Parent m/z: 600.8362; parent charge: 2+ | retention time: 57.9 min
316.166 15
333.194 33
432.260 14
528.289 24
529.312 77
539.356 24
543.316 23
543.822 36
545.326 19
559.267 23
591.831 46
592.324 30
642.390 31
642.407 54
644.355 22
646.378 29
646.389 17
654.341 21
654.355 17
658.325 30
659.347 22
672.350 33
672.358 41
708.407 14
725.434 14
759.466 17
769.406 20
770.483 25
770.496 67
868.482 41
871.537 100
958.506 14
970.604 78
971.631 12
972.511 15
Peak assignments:
y2 333.194
y3 432.260
y4 529.312
y5 642.390
y6 770.496
y7 871.537
y8 970.604
y9^2 543.316
b5 559.267
b6 672.358
b7 769.406
b8 868.482
y2-17 316.166
b6-18 654.341
parent-18^2 591.831
parent-17^2 592.324
Candidate: DDVTKLPVWK, firm, 99%
Mods: none
Molecular formula: C56H89N13O16
Monoisotopic mass: 1199.6550 Da
Intensity explained: 60%
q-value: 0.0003
Protein: Tail fiber protein (A0AB39AII4)
Position in protein: 18-27
Stretches of unproven order: W9-K10

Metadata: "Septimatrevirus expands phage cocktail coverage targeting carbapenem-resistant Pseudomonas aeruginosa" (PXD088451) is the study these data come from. Cleaved with trypsin. The mass spectrometer used for acquisition was timsTOF HT.